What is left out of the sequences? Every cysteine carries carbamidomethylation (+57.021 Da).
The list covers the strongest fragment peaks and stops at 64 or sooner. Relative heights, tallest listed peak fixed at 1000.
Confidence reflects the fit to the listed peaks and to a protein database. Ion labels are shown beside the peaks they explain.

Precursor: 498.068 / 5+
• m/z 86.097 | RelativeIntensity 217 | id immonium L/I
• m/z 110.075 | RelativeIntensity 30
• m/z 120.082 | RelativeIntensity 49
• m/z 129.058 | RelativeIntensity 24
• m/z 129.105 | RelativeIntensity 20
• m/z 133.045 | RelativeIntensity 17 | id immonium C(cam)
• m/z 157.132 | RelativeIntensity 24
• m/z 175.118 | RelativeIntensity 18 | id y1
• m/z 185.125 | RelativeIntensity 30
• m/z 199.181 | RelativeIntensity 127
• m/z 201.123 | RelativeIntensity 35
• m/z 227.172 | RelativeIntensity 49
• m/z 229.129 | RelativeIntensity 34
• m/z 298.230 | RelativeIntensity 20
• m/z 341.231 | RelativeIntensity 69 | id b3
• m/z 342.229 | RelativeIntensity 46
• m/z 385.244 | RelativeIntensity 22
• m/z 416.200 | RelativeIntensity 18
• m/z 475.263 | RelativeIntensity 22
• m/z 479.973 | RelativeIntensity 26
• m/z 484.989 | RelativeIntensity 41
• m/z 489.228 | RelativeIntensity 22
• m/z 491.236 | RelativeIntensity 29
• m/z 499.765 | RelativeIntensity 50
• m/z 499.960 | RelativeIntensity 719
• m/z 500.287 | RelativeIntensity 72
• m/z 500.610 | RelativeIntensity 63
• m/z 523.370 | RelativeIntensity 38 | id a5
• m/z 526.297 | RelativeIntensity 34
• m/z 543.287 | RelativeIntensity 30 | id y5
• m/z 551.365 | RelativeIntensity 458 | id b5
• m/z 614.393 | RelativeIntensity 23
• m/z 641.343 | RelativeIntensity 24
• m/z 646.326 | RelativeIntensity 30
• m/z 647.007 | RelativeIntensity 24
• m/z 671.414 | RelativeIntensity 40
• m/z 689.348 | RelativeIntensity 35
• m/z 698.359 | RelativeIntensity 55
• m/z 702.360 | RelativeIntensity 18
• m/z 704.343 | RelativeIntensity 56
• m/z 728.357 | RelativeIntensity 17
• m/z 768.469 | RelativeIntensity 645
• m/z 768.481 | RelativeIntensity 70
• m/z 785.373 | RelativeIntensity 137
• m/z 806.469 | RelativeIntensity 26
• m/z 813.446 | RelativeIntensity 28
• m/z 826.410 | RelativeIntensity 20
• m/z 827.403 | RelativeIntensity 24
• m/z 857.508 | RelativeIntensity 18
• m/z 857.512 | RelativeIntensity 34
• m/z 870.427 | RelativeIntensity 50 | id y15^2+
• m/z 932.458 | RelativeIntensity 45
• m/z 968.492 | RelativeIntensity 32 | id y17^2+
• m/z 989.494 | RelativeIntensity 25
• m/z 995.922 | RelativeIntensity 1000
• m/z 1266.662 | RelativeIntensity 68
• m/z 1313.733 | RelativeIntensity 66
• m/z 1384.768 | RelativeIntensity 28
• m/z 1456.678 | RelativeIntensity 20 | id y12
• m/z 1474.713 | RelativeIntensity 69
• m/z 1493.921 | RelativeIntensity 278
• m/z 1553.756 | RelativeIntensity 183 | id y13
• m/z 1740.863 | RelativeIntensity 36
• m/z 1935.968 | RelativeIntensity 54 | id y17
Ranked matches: {"RALPLPVSVPSHCELMRPAAER": "90%"}
PTMs: only the fixed ones
Molecular formula: C107H180N34O30S2
Calculated monoisotopic mass: 2485.3046 Da
Matched intensity: 21%
Stretches of unproven order: R1-L3, P4-L5, P6-V7, S8-V9, S11-R17, P18-E21

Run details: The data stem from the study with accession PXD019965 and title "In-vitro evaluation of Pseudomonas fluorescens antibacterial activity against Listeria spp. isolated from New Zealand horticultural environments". The sample originates from Pseudomonas fluorescens. Sample conditions: material: cells; medium: BHI broth; time: 24 h growth; extract: whole-cell lysate, tryptic digest. Digestion was done with trypsin. Data acquired on TripleTOF 6600.